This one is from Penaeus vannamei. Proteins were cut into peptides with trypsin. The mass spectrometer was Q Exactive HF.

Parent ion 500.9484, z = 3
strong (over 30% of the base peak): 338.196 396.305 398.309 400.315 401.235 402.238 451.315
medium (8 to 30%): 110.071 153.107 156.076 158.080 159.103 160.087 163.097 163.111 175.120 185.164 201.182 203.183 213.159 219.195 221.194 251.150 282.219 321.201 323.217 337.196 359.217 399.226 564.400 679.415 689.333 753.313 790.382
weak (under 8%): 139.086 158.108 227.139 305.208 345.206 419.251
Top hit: HLGSQDDIALK[iTRAQ8plex]
Certainty: 60%
Measured neutral mass: 1499.823 Da
Assignments:
* 451.315 = y1
* 564.400 = y2
* 251.150 = b2
* 753.313 = b7
* 110.071 = imm. H